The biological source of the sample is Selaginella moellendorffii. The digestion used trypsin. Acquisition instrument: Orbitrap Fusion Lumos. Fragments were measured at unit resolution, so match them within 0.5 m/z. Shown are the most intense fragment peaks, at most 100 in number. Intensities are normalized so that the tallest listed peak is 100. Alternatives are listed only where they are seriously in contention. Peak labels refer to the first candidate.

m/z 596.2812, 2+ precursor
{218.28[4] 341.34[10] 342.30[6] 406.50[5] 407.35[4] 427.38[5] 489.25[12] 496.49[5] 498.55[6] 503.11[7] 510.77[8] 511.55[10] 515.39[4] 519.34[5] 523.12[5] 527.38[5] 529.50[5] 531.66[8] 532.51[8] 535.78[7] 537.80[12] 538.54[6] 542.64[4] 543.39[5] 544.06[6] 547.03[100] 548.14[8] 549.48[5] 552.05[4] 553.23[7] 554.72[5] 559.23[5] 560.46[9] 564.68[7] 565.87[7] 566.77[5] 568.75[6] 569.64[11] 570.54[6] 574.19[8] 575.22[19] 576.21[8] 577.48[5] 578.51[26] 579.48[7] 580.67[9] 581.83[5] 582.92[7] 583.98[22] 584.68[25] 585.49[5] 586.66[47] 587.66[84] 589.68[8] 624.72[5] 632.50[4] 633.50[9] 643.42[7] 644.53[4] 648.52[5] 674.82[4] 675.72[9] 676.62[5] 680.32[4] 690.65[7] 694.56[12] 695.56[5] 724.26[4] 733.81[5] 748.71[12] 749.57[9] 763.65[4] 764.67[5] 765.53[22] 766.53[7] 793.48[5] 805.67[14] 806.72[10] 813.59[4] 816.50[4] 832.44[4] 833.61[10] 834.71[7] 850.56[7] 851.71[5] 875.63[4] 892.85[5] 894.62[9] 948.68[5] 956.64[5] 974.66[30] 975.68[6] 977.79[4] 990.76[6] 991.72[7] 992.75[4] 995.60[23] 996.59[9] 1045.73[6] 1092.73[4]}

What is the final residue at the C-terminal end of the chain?
Lysine, written K.

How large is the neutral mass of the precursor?
1190.548 Da, i.e. (m/z − 1.00728) × 2.

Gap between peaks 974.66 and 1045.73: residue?
They sit 71.07 apart, and that matches alanine (A) (residue mass 71.04).

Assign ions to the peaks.
547.03,y10^2
587.66,prec-18^2
974.66,b9
995.60,y9
765.53,y7
694.56,y6
894.62,y8
996.59,y9 M+1
766.53,y7 M+1
1045.73,b10
975.68,b9 M+1
427.38,b4
956.64,b9-18
695.56,y6 M+1
1092.73,y10
218.28,y2

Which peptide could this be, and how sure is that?
* VPTEAEMTDAK: 0.99

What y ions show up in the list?
y2, y6, y7, y8, y9 and y10.

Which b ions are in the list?
b4, b9 and b10.

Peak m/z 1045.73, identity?
The peak at m/z 1045.73 is the ion b10, which here means the first 10 residues (VPTEAEMTDA), charge 1+.